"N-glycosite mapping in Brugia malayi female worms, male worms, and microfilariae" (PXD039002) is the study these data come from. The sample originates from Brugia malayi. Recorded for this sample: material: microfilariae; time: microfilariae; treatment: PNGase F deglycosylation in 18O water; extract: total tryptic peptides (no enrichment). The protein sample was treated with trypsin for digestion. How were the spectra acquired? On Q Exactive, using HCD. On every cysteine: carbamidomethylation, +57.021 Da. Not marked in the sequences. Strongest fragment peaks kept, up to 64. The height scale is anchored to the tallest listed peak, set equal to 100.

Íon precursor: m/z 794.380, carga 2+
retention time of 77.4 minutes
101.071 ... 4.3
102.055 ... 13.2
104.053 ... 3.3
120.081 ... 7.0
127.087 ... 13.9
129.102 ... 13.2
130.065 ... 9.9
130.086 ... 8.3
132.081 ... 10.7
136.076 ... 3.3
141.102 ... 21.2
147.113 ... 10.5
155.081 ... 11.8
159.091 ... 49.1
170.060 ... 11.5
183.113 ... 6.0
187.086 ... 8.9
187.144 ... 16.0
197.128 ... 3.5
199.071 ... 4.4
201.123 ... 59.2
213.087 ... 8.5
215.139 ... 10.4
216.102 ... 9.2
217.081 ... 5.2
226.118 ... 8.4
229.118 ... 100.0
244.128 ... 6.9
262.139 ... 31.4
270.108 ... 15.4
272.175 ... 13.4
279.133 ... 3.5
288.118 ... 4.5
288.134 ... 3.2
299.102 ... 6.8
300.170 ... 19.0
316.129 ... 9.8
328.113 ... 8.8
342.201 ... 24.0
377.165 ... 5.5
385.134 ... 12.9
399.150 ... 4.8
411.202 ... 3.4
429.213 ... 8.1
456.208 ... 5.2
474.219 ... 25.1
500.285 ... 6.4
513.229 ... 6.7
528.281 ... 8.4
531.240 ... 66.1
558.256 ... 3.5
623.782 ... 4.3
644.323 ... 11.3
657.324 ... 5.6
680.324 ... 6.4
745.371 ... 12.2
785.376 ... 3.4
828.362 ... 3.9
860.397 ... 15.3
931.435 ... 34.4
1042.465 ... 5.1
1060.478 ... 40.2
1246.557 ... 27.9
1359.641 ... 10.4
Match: VELWEADTIGPDDK (confidence 99%)
Explained intensity: 87%
Cleavages seen: 12 of 13
Annotated peaks: imm. E 102.055 | internal GP-CO 127.087 | y1-H2O 129.102 | y1-NH3 130.086 | y1 147.113 | internal GP 155.081 | imm. W 159.091 | internal TI-CO 187.144 | internal TI-H2O 197.128 | internal DT-H2O 199.071 | a2 201.123 | internal PD 213.087 | internal TI 215.139 | internal DT 217.081 | b2 229.118 | y2-H2O 244.128 | y2 262.139 | internal GPD 270.108 | internal LW-CO 272.175 | internal ADT 288.118 | internal WE-CO 288.134 | internal LW 300.170 | internal WE 316.129 | internal PDD 328.113 | b3 342.201 | y3 377.165 | internal GPDD 385.134 | internal ELW-H2O 411.202 | internal ELW 429.213 | y4-H2O 456.208 | y4 474.219 | a4 500.285 | y5-H2O 513.229 | b4 528.281 | y5 531.240 | internal ELWE 558.256 | y11++ 623.782 | y6 644.323 | b5 657.324 | y12++ 680.324 | y7 745.371 | prec-H2O++ 785.376 | y8 860.397 | y9 931.435 | y10-H2O 1042.465 | y10 1060.478 | y11 1246.557 | y12 1359.641